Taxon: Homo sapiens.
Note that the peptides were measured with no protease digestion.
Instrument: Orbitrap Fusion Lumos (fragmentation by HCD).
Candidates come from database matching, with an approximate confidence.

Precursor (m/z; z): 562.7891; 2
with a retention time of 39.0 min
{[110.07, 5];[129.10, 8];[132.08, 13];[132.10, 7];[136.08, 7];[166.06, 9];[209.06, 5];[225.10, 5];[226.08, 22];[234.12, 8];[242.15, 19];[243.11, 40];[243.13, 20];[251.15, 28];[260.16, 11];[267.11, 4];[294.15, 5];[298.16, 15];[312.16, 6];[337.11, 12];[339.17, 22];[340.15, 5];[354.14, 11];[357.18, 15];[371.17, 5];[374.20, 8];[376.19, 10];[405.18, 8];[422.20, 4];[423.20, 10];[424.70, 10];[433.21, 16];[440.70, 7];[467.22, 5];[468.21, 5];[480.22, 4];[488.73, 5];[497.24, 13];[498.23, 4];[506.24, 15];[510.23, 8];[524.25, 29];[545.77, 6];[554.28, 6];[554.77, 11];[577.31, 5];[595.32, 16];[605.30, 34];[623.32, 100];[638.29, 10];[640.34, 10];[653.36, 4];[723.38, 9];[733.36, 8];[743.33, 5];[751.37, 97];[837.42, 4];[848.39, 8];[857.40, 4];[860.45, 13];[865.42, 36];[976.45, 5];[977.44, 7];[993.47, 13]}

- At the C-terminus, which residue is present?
  Leucine or isoleucine, written L/I.

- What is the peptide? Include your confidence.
  IHGDTVQNQL (firm, 99%)

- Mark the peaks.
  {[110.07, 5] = Imm-H;[129.10, 8] = ?;[132.08, 13] = ?;[132.10, 7] = y1;[136.08, 7] = ?;[166.06, 9] = ?;[209.06, 5] = ?;[225.10, 5] = ?;[226.08, 22] = ?;[234.12, 8] = ?;[242.15, 19] = y2-H2O;[243.11, 40] = QN internal;[243.13, 20] = y2-NH3;[251.15, 28] = b2;[260.16, 11] = y2;[267.11, 4] = ?;[294.15, 5] = ?;[298.16, 15] = ?;[312.16, 6] = b6++;[337.11, 12] = ?;[339.17, 22] = ?;[340.15, 5] = ?;[354.14, 11] = ?;[357.18, 15] = y3-NH3;[371.17, 5] = QNQ internal;[374.20, 8] = y3;[376.19, 10] = b7++;[405.18, 8] = ?;[422.20, 4] = ?;[423.20, 10] = b4;[424.70, 10] = b8-NH3++;[433.21, 16] = b8++;[440.70, 7] = ?;[467.22, 5] = ?;[468.21, 5] = ?;[480.22, 4] = ?;[488.73, 5] = b9-NH3++;[497.24, 13] = b9++;[498.23, 4] = ?;[506.24, 15] = b5-H2O;[510.23, 8] = ?;[524.25, 29] = b5;[545.77, 6] = ?;[554.28, 6] = p-NH3++;[554.77, 11] = ?;[577.31, 5] = ?;[595.32, 16] = a6;[605.30, 34] = b6-H2O;[623.32, 100] = b6;[638.29, 10] = ?;[640.34, 10] = ?;[653.36, 4] = ?;[723.38, 9] = a7;[733.36, 8] = b7-H2O;[743.33, 5] = ?;[751.37, 97] = b7;[837.42, 4] = a8;[848.39, 8] = b8-NH3;[857.40, 4] = y8-NH3;[860.45, 13] = ?;[865.42, 36] = b8;[976.45, 5] = b9-NH3;[977.44, 7] = ?;[993.47, 13] = b9}

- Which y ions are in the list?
  y1, y2 and y3.